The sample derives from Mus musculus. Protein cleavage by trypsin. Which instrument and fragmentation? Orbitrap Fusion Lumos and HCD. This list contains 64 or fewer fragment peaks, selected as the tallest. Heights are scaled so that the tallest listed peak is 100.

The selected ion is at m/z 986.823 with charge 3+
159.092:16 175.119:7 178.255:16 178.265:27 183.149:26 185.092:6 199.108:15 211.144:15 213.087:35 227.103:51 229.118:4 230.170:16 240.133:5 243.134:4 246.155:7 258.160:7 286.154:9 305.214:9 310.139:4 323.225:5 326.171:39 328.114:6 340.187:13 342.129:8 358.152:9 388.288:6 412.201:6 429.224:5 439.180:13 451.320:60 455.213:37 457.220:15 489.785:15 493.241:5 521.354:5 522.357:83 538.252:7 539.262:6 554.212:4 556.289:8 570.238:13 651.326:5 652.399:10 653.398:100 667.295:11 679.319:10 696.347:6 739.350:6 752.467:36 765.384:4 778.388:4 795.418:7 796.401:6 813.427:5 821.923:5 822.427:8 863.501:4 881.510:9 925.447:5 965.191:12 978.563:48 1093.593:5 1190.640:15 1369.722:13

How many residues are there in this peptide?
24 amino acid residues.

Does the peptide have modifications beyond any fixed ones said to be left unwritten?
Yes, it carries a TMTpro tag on K24.

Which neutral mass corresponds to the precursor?
Take the m/z, subtract 1.00728, multiply what remains by 3, and you get 2957.447 Da.

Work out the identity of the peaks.
Imm-W at 159.092 | internal PI-CO at 183.149 | internal DP-CO at 185.092 | internal PE-CO at 199.108 | internal PI at 211.144 | internal DP at 213.087 | internal PE at 227.103 | internal VE at 229.118 | internal IE at 243.134 | a(2) at 258.160 | b(2) at 286.154 | whole tag at 305.214 | internal PDP at 310.139 | internal DPI at 326.171 | internal DPD at 328.114 | internal PIE at 340.187 | internal EDP at 342.129 | internal WGN at 358.152 | a(4) at 429.224 | internal PDPE at 439.180 | y(1) at 451.320 | internal DPIE at 455.213 | b(4) at 457.220 | y(6)²⁺ at 489.785 | y(2) at 522.357 | internal PDPEV at 538.252 | b(5)-NH3 at 539.262 | b(5) at 556.289 | y(3) at 653.398 | internal PIEDPD at 667.295 | b(7)-H2O at 696.347 | y(4) at 752.467 | b(8)-H2O at 795.418 | b(8)-NH3 at 796.401 | b(8) at 813.427 | y(5)-H2O at 863.501 | y(5) at 881.510 | b(9)-NH3 at 925.447 | y(6) at 978.563 | y(7) at 1093.593 | y(8) at 1190.640

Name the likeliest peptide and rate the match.
VWGNVGTVEWADPIEDPDPEVMAK(tmtpro) (high)

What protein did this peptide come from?
Heterogeneous nuclear ribonucleoprotein Q (Syncrip, Q7TMK9), residues 313 to 336.